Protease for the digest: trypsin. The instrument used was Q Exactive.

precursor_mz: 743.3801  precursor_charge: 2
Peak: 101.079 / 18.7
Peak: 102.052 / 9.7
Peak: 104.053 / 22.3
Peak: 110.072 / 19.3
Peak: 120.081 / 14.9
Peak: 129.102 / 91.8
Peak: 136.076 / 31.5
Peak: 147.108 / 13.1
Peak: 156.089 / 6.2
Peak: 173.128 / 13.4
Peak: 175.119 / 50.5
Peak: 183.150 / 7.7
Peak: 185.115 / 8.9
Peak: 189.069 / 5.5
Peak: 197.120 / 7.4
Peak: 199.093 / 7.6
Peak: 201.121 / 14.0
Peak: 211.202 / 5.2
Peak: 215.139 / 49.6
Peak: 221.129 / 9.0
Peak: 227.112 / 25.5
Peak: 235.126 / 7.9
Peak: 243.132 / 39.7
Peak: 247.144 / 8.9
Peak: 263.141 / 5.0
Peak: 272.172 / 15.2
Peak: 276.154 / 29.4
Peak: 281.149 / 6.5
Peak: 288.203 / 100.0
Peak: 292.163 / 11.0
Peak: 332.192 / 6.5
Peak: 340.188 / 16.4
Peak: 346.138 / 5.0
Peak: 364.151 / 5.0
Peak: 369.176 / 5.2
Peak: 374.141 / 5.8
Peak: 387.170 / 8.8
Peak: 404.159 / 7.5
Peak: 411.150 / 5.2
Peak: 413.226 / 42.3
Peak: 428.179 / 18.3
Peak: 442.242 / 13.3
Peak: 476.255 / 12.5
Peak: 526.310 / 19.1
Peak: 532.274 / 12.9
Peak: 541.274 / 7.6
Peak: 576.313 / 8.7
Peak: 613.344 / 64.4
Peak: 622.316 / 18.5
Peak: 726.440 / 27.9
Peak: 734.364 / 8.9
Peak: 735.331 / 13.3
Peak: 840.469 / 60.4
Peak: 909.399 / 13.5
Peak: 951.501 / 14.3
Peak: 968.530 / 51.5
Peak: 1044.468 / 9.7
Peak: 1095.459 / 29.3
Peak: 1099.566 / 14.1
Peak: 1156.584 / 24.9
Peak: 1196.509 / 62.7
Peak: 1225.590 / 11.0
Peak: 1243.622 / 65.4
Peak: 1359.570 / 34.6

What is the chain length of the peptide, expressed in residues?
13 residues.

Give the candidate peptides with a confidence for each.
LESGMQNLSIHTR
Match probability: 99%

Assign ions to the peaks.
104.053 is imm(M); 110.072 is imm(H); 175.119 is y1; 189.069 is int GM; 215.139 is a2; 243.132 is b2; 369.176 is b4-H2O; 404.159 is int SGMQ; 413.226 is y3; 476.255 is y8-NH3^2; 526.310 is y4; 613.344 is y5; 622.316 is y11^2; 734.364 is precursor-H2O^2; 840.469 is y7; 951.501 is y8-NH3; 968.530 is y8; 1099.566 is y9; 1156.584 is y10; 1243.622 is y11
Likely interfering peptide: KYTGEDFDEDLR, 2+, precursor 744.33. Ions: 288.203 is y2; 292.163 is b2; 532.274 is y4; 909.399 is y7; 1095.459 is y9; 1196.509 is y10; 1359.570 is y11